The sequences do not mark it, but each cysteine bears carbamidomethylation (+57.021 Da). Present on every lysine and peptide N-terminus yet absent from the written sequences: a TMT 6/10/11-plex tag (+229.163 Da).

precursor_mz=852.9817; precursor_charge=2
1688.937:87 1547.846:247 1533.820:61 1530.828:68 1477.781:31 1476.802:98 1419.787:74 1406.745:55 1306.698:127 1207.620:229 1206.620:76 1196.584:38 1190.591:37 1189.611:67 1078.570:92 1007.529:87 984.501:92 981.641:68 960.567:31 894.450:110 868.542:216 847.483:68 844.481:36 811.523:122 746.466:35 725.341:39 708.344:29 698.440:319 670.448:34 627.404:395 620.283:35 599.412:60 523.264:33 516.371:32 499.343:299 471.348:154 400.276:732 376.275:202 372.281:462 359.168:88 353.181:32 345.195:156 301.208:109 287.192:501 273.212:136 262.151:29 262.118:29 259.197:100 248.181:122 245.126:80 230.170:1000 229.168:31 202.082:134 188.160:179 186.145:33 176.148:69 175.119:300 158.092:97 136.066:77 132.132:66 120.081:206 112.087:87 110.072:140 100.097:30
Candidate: GLVQALGLSNFNSR
Chance of being right: 0.99
Modified residues: only the fixed ones
Molecular formula: C72[13C]4H126N21[15N]O22
Calculated monoisotopic mass: 1703.9522 Da
Precursor error: -1.9 ppm
Intensity explained: 68%
Backbone bonds with an ion: 11 of 13
Source protein: Aldo-keto reductase family 1 member A1 (AKR1A1, P14550)
Position in protein: 154-167
Taxon: Homo sapiens
Precursor neutral mass: 1703.949 Da
Residues whose order the peaks leave open: S9-N10, F11-N12
Annotated peaks: 112.087 [imm. R-NH3], 120.081 [imm. F], 158.092 [y1-NH3], 175.119 [y1], 202.082 [internal SN], 230.170 [intact tag], 245.126 [y2-NH3], 259.197 [a1], 262.118 [internal NF], 262.151 [y2], 287.192 [b1], 359.168 [y3-NH3], 372.281 [a2], 400.276 [b2], 471.348 [a3], 499.343 [b3], 523.264 [y4], 599.412 [a4], 620.283 [y5-NH3], 627.404 [b4], 670.448 [a5], 698.440 [b5], 811.523 [b6], 844.481 [parent-NH3^2+], 868.542 [b7], 894.450 [y8], 981.641 [b8], 1007.529 [y9], 1078.570 [y10], 1189.611 [y11-NH3], 1206.620 [y11]

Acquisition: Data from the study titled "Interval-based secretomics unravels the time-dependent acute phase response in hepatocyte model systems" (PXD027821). Organism: Homo sapiens. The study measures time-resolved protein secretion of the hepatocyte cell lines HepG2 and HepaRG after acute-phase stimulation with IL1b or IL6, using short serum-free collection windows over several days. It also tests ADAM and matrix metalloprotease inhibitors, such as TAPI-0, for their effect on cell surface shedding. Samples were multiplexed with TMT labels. Sample details: material: secretome (cell culture supernatant). Enzyme: trypsin. What were the spectra measured on? Q Exactive.